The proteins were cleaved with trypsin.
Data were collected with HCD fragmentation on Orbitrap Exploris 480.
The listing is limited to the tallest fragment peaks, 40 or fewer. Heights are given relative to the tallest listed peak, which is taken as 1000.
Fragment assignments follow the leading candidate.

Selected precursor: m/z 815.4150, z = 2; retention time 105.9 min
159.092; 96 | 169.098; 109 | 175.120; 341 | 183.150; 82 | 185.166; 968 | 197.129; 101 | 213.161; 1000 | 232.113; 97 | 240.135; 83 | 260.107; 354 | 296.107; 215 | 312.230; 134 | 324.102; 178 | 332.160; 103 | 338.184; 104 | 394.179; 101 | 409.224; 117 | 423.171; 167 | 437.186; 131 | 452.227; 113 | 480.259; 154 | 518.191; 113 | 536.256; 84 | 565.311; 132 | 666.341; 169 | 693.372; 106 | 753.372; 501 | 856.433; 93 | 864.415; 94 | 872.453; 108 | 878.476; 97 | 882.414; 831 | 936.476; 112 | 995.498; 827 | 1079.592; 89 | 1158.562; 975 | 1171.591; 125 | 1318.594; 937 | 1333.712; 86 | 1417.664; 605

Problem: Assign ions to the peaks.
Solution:
175.12,y1
338.18,y2
409.22,y3
480.26,y4
666.34,y5
753.37,y6
882.41,y7
995.50,y8
1158.56,y9
1318.59,y10
1417.66,y11
213.16,b2
312.23,b3
185.17,a2
232.11,int(VC(cam)-CO)
260.11,int(VC(cam))
296.11,int(C(cam)Y-CO)
324.10,int(C(cam)Y)
423.17,int(VC(cam)Y)
437.19,int(C(cam)YI)
536.26,int(VC(cam)YI)
159.09,W immonium

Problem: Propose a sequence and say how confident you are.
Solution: LVVC(cam)YIESWAAYR (90%)
Another precursor seems to contribute: YTFM(ox)PSAM(ox)DFYQTSLRDPAFYQLYNR (4+), giving y3 452.23, y4 565.31, y5 693.37, y6 856.43, y9 1171.59